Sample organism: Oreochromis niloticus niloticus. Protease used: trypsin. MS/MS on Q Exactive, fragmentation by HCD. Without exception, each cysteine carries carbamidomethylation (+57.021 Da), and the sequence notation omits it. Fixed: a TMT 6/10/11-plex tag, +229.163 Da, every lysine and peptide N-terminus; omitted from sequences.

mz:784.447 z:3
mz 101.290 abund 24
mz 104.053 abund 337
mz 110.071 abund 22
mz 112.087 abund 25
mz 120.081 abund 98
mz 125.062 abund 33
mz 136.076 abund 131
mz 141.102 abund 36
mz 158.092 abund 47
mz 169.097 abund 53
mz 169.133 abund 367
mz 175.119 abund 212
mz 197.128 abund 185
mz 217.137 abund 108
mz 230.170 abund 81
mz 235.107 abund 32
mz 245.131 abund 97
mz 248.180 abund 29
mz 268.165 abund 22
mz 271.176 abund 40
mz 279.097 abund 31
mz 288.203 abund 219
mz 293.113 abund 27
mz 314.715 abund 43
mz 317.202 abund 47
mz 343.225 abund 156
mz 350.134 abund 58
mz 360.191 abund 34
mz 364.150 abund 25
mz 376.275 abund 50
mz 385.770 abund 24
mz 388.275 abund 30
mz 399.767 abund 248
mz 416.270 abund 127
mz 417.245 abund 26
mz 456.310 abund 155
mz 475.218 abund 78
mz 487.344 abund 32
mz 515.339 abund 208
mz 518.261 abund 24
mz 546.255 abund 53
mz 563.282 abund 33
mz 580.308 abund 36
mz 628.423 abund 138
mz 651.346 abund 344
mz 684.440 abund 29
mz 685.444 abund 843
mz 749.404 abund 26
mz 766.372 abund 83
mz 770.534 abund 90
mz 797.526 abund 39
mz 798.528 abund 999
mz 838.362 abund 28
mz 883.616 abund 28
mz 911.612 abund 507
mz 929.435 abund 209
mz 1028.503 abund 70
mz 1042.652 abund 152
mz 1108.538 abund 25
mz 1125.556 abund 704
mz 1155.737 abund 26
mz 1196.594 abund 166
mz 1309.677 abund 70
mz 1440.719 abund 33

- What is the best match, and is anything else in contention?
  SVVLGLLMLAPVYDAYELR
Certainty: near certain

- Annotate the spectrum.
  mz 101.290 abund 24 [?]
mz 104.053 abund 337 [imm(M)]
mz 110.071 abund 22 [?]
mz 112.087 abund 25 [imm(R-NH3)]
mz 120.081 abund 98 [?]
mz 125.062 abund 33 [?]
mz 136.076 abund 131 [imm(Y)]
mz 141.102 abund 36 [int AP-CO]
mz 158.092 abund 47 [y1-NH3]
mz 169.097 abund 53 [int AP]
mz 169.133 abund 367 [int PV-CO]
mz 175.119 abund 212 [y1]
mz 197.128 abund 185 [int PV]
mz 217.137 abund 108 [int LM-CO]
mz 230.170 abund 81 [cleaved tag]
mz 235.107 abund 32 [int AY]
mz 245.131 abund 97 [int LM]
mz 248.180 abund 29 [?]
mz 268.165 abund 22 [int APV]
mz 271.176 abund 40 [y2-NH3]
mz 279.097 abund 31 [int YD]
mz 288.203 abund 219 [y2]
mz 293.113 abund 27 [int YE]
mz 314.715 abund 43 [?]
mz 317.202 abund 47 [b1]
mz 343.225 abund 156 [?]
mz 350.134 abund 58 [int YDA]
mz 360.191 abund 34 [int PVY]
mz 364.150 abund 25 [int AYE]
mz 376.275 abund 50 [?]
mz 385.770 abund 24 [?]
mz 388.275 abund 30 [a2]
mz 399.767 abund 248 [?]
mz 416.270 abund 127 [b2]
mz 417.245 abund 26 [y3]
mz 456.310 abund 155 [?]
mz 475.218 abund 78 [int PVYD]
mz 487.344 abund 32 [a3]
mz 515.339 abund 208 [b3]
mz 518.261 abund 24 [?]
mz 546.255 abund 53 [int PVYDA]
mz 563.282 abund 33 [y9++]
mz 580.308 abund 36 [y4]
mz 628.423 abund 138 [b4]
mz 651.346 abund 344 [y5]
mz 684.440 abund 29 [?]
mz 685.444 abund 843 [b5]
mz 749.404 abund 26 [?]
mz 766.372 abund 83 [y6]
mz 770.534 abund 90 [a6]
mz 797.526 abund 39 [?]
mz 798.528 abund 999 [b6]
mz 838.362 abund 28 [?]
mz 883.616 abund 28 [a7]
mz 911.612 abund 507 [b7]
mz 929.435 abund 209 [y7]
mz 1028.503 abund 70 [y8]
mz 1042.652 abund 152 [b8]
mz 1108.538 abund 25 [y9-NH3]
mz 1125.556 abund 704 [y9]
mz 1155.737 abund 26 [b9]
mz 1196.594 abund 166 [y10]
mz 1309.677 abund 70 [y11]
mz 1440.719 abund 33 [y12]